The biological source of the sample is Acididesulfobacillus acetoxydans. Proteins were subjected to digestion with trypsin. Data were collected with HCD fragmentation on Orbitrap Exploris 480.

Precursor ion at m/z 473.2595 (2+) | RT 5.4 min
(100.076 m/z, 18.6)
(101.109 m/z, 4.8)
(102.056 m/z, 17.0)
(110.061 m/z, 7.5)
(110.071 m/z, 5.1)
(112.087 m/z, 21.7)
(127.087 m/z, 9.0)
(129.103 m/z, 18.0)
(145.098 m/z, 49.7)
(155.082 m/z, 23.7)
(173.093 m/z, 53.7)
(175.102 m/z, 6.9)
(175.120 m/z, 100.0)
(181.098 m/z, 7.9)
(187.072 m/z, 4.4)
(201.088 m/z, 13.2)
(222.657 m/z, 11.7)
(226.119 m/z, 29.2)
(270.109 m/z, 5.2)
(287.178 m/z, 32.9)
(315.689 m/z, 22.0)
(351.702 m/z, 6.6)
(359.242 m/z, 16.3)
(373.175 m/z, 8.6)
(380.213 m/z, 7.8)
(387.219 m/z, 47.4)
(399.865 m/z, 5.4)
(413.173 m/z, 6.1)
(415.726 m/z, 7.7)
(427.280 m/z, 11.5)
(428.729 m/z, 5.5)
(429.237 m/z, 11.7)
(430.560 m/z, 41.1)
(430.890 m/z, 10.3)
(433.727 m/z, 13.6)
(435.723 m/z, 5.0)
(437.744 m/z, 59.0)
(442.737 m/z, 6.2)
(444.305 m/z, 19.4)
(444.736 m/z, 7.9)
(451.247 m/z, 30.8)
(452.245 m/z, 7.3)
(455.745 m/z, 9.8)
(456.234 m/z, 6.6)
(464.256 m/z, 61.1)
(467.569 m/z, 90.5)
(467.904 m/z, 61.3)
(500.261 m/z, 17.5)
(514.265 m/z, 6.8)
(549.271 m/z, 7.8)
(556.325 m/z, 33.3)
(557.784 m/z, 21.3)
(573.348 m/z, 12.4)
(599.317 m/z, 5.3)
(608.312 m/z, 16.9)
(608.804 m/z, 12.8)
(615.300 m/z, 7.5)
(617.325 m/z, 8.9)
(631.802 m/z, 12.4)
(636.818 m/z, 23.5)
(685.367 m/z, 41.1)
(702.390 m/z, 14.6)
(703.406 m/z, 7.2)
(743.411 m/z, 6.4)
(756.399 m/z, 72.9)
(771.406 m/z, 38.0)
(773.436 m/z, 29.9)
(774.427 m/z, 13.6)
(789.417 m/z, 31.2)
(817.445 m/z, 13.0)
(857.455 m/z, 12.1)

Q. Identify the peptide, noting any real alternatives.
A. ATAEEIRR
Confidence in the match: very high, 99%
Other candidates: none found

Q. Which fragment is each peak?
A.
175.120 → y1+
756.399 → y6-NH3+
464.256 → precursor-H2O++
437.744 → y7++
173.093 → b2+
145.098 → a2+
387.219 → y6++
685.367 → y5-NH3+
771.406 → b7+
556.325 → y4-NH3+
287.178 → y4++
773.436 → y6+
226.119 → b3-H2O+
155.082 → b2-H2O+
112.087 → immonium R-NH3
444.305 → y3+
102.056 → immonium E
702.390 → y5+
201.088 → int(AE)
573.348 → y4+
857.455 → y7-NH3+
427.280 → y3-NH3+
373.175 → b4+
615.300 → b6+
351.702 → y5++
743.411 → a7+

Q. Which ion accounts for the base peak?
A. The signal at m/z 175.120 is annotated y1+: the last residue (R), charge 1+.

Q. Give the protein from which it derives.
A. Histidine phosphatase superfamily (DEACI_1927, A0A8S0VWV4), residues 97 to 104.